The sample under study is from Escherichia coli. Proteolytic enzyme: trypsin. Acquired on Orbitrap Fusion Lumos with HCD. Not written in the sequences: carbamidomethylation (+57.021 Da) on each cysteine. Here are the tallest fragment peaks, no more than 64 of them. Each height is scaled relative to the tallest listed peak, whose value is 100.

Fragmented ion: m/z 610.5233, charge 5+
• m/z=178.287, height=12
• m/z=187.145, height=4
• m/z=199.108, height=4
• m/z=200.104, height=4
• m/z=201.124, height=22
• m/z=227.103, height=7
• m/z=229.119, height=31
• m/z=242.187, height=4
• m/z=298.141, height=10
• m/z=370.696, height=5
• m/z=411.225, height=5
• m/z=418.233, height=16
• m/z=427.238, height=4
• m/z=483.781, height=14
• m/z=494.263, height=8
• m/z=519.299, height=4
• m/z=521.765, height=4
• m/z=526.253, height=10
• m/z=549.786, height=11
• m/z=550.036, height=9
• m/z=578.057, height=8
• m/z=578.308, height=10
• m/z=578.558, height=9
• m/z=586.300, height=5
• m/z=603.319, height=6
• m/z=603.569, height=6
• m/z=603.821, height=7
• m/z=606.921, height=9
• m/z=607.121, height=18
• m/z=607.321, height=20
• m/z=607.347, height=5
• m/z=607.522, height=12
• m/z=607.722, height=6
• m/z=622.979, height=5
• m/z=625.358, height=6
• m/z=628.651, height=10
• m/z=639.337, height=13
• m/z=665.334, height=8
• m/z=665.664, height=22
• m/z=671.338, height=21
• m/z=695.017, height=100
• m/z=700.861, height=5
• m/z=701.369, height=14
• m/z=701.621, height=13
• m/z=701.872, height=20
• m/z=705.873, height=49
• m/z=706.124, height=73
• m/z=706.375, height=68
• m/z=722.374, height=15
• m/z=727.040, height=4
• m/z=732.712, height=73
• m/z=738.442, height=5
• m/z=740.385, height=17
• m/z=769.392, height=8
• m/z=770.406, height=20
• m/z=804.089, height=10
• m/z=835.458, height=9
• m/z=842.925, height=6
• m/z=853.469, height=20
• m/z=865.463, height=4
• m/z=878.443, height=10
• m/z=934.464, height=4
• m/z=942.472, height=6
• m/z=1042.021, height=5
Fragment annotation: 700.861 = y12 2+; 769.392 = y13 2+; 842.925 = y14 2+; 878.443 = y15 2+; 942.472 = y16 2+; 628.651 = y16 3+; 671.338 = y17 3+; 1042.021 = y18 2+; 695.017 = y18 3+; 732.712 = y19 3+; 770.406 = y20 3+; 804.089 = y21 3+; 865.463 = y23 3+; 229.119 = b2; 526.253 = b5; 639.337 = b6; 740.385 = b7; 853.469 = b8; 722.374 = b7-H2O; 835.458 = b8-H2O; 201.124 = a2; 606.921 = precursor-H2O 5+; 607.121 = precursor-NH3 5+; 199.108 = internal EP-CO; 200.104 = internal AQ; 227.103 = internal EP; 298.141 = internal PEA; 411.225 = internal PEAL; 625.358 = internal PEALTL; 607.321 = precursor-NH3 5+ isotope; 607.522 = precursor-NH3 5+ 2nd isotope; 607.722 = precursor-NH3 5+ 3rd isotope
Sequence: VEPEALTLLAQQAFHDASFMLRPAHQK
Estimated confidence: near certain, 99%
Other possibilities: none
Calculated monoisotopic mass: 3047.5651 Da | Precursor mass error: +4.9 ppm | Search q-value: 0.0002 | Order not fixed by the main ion series: V1-E2, P3-E4, D16-K27